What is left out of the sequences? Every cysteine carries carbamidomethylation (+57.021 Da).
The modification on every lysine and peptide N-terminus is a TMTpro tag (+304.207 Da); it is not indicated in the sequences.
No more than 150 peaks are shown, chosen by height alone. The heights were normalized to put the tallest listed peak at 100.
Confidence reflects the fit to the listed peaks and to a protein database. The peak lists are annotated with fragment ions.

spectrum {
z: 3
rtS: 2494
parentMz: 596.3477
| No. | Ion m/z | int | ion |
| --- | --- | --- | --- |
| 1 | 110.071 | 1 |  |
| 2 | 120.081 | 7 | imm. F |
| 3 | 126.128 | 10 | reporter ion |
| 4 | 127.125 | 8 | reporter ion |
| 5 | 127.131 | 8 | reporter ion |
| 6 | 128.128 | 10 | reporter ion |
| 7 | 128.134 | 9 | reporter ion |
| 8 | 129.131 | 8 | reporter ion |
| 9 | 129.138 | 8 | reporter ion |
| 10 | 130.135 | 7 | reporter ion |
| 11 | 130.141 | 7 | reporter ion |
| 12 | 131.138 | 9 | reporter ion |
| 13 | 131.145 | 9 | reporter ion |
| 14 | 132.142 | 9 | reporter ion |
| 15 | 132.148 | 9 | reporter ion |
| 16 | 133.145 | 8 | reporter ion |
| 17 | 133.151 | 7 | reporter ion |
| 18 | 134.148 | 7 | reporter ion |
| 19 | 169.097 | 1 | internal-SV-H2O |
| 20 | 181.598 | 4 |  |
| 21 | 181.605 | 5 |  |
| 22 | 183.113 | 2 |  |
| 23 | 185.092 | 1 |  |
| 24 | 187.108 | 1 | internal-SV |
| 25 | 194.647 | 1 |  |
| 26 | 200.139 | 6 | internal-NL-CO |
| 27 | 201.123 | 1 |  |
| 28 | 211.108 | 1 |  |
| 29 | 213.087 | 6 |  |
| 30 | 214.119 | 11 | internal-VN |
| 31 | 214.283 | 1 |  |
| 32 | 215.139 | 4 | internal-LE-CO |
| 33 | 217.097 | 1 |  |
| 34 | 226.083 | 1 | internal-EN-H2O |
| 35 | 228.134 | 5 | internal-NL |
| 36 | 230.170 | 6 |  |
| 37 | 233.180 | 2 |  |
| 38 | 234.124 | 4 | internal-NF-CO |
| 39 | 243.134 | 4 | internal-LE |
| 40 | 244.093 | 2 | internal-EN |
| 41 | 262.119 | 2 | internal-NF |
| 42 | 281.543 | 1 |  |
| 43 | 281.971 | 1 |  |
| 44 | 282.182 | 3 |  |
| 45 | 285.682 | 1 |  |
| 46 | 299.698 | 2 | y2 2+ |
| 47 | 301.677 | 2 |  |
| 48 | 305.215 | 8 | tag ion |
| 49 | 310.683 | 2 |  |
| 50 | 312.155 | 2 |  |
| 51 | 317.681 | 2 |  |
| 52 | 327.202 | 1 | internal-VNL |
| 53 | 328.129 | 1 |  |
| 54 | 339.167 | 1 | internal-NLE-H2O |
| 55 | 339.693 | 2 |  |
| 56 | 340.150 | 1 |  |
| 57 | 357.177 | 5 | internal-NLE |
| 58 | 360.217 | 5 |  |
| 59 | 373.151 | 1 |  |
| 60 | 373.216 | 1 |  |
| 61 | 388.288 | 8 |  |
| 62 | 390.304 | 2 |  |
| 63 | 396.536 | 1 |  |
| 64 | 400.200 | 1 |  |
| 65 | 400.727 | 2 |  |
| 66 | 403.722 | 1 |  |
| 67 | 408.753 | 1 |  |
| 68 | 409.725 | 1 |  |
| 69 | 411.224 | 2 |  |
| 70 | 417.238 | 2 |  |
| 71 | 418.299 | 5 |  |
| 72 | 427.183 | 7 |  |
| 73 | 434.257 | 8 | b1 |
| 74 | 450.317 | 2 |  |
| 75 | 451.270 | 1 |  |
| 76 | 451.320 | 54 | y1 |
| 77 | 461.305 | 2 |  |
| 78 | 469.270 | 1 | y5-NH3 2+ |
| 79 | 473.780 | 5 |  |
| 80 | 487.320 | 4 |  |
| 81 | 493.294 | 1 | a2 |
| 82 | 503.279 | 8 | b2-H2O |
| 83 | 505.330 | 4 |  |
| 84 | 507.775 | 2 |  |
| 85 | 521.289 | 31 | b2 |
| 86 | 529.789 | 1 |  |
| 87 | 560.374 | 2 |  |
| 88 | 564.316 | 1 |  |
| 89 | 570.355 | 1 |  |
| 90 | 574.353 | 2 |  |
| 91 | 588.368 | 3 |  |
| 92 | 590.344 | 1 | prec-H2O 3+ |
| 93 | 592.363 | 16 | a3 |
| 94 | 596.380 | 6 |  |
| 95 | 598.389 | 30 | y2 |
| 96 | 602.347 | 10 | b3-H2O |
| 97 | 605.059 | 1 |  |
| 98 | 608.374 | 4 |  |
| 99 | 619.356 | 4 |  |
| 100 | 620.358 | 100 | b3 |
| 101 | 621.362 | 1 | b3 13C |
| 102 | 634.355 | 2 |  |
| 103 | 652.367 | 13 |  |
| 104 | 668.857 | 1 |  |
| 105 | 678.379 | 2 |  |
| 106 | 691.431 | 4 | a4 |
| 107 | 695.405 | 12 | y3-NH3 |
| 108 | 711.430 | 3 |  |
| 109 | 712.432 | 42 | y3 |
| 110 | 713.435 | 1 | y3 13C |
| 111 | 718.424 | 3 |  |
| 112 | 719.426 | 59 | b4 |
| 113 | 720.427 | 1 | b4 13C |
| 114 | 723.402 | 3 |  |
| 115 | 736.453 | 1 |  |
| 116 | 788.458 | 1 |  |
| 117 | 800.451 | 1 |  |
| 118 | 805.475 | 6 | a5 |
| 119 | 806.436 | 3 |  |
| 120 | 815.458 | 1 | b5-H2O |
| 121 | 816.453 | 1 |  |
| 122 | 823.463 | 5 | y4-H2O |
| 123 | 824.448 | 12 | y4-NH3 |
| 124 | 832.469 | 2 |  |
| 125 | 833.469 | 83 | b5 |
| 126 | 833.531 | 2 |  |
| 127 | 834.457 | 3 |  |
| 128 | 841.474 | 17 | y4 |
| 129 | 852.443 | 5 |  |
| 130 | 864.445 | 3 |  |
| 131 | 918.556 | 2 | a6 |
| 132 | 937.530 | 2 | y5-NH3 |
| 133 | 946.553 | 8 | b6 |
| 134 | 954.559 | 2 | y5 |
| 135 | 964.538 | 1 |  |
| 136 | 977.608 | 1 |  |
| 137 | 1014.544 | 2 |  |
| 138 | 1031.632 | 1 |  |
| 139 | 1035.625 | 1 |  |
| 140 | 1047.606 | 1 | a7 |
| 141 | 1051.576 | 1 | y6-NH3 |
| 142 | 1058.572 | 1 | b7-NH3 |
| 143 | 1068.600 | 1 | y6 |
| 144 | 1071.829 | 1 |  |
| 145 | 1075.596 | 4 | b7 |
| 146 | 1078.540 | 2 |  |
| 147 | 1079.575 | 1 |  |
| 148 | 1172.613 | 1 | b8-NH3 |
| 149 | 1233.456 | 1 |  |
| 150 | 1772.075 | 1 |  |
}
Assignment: ESVVNLENFK
Chance of being right: 99%
PTMs: only the fixed ones
Molecular formula: C68[13C]14H133N15[15N]4O24
Monoisotopic mass: 1786.0122 Da
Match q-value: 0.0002
Taxon: Mus musculus

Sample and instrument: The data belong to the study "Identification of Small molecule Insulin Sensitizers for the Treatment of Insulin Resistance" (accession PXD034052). Sample from Mus musculus. The study develops a luminescence-based high-throughput assay for GLUT4 translocation and identifies a small-molecule insulin sensitizer that acts through Unc119 proteins, independently of PPAR. Proteomics samples were TMTpro 16-plex labelled, pooled and fractionated, so each run holds a mix of conditions. Conditions of this sample: multiplex: pooled TMTpro-16plex channels of mixed experimental conditions. Cleavage enzyme: trypsin. The mass spectrometer used was Orbitrap Eclipse, with HCD as the fragmentation method.